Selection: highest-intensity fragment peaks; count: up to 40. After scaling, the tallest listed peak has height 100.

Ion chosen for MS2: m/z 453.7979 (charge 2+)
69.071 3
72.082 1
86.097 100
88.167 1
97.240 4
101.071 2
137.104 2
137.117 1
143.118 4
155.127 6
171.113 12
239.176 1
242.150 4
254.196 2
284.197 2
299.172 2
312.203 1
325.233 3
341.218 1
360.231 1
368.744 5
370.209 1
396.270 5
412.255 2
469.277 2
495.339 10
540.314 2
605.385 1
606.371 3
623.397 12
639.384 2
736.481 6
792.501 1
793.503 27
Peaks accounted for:
ion	m/z
y1	155.13
y2	254.20
y3	325.23
y4	396.27
y5	495.34
y6	623.40
y6^2+	312.20
y7	736.48
y7^2+	368.74
y8	793.50
b2	171.11
b3	284.20
b4	412.26
y1-18	137.12
y6-17	606.37
y7-17^2+	360.23
a2	143.12
int(LQ)	242.15
int(GLQ)	299.17
int(LQV)	341.22
int(QVAA)	370.21
immonium V	72.08
immonium L/I	86.10
immonium Q	101.07
First choice: IGLQVAAVK[Label:13C(6)15N(2)]
Probability: 0.99
PTMs: a heavy SILAC label on K9 | Theoretical neutral mass: 905.5790 Da | Precursor error: +2.5 ppm | Matched intensity: 92% | Bonds covered: 8 of 8 | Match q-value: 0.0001 | Source protein: Heat shock protein 60A (Hsp60A, O02649) | Position in protein: 289-297 | Organism: Drosophila melanogaster | Measured neutral mass: 905.581 Da | Stretches of unproven order: none

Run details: The sample was taken from Drosophila melanogaster. Digestion: trypsin. Data were collected with HCD fragmentation on Q Exactive Plus.